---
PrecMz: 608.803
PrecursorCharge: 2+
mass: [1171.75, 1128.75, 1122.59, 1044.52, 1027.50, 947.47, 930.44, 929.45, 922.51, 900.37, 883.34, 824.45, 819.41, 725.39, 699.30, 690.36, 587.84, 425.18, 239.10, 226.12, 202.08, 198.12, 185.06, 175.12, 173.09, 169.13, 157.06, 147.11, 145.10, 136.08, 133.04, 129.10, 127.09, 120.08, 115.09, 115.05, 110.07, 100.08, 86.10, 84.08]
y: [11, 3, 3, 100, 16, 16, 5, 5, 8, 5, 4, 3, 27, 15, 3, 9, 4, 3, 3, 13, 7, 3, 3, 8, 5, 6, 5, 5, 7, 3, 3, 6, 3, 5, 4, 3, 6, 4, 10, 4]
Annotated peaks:
m/z 175.12: y1
m/z 690.36: y5
m/z 819.41: y6
m/z 947.47: y7
m/z 1044.52: y8
m/z 173.09: b2
m/z 929.45: y7-H2O
m/z 930.44: y7-NH3
m/z 1027.50: y8-NH3
m/z 145.10: a2
m/z 198.12: PQ-CO internal
m/z 226.12: PQ internal
m/z 86.10: L/I immonium
m/z 133.04: C(cam) immonium
Interpretation: ATPQEC(+57.02)ELLR, probability 99%
Modifications: carbamidomethylation on C6; Chemical formula: C50H85N15O18S; Calculated mass: 1215.5918 Da; Share of listed intensity explained: 63%; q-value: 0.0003; Precursor neutral mass: 1215.591 Da; Residues the ladder does not order: A1-T2, C6-L9

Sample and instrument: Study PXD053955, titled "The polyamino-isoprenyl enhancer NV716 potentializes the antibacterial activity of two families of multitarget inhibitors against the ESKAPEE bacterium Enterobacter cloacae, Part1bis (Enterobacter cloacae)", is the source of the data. The analysed material came from Enterobacter cloacae. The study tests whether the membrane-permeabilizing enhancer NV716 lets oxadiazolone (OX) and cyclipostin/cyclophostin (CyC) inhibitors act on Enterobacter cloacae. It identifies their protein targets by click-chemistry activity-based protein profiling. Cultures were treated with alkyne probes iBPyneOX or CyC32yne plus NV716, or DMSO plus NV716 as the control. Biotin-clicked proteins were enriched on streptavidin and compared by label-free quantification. Sample details: strain: ATCC 23355; material: cell lysate; extract: streptavidin enrichment of click-labelled proteins. Protease: trypsin. Spectra were acquired on Q Exactive Plus. Charge deconvolution was applied to those fragments whose charge was readable.